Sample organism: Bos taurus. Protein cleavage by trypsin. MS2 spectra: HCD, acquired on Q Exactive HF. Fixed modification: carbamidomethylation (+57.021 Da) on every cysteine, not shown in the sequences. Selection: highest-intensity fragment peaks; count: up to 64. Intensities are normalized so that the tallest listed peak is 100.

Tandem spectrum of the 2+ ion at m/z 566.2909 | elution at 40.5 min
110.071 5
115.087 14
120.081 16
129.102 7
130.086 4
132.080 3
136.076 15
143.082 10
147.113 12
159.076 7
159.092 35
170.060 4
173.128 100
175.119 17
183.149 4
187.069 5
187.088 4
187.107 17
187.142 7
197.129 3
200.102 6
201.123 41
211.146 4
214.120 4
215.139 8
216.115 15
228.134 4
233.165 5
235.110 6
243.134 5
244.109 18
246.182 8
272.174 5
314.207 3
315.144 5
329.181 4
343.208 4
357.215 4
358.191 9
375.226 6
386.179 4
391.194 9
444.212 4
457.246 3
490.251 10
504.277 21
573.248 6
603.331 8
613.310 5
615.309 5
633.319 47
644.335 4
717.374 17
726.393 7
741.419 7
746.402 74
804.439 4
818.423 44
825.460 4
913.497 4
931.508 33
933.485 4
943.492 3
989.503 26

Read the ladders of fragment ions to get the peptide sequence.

The 2+ precursor at m/z 566.2909 corresponds to a neutral mass of 1130.567 Da.

y ladder from the C-terminus, baseline water + proton = 19.018:
y1 175.119: +156.101 = R
y3 391.194: +216.075 = a gap that may be D + T, or E + S (this step gives no order)
y4 504.277: +113.083 = L/I
y5 633.319: +129.042 = E
y6 746.402: +113.083 = L/I
y8 989.503: +243.101 = a gap that may be D + Q, or E + N, or G + W (this step gives no order)
The gap from the last y ion to the whole peptide (MH+) is 142.07, which corresponds to possibly A + A

b series, N-terminal residue first, counted from a proton (1.007):
b2 143.082: +142.075 = possibly A + A
b3 200.102: +57.020 = G
b4 386.179: +186.077 = W

Reading, N- to C-terminus: [gap 142.075]GWLEL[gap 216.075]R (unresolved stretches are given as masses). Leu and Ile weigh the same, so both are written L.

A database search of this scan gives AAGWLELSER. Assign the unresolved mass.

142.075 Da is AA, whose residues add up to 142.074.
216.075 Da is SE, whose residues add up to 216.075.
Whole peptide: calculated 1130.572 Da, measured 1130.567.

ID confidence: firm
Explained peaks:
- 175.119: y1
- 391.194: y3
- 504.277: y4
- 633.319: y5
- 746.402: y6
- 989.503: y8
- 143.082: b2
- 200.102: b3
- 386.179: b4
- 615.309: y5-H2O
- 115.087: a2
- 315.144: int(AGW)
- 159.092: immonium W
Likely also present: SLLTNLDEVK, 2+, precursor 566.32. Ions: y1 147.113, b2 201.123, y2 246.182, b3 314.207, y3 375.226, y4 490.251, y5 603.331, y6 717.374, y7 818.423, y8 931.508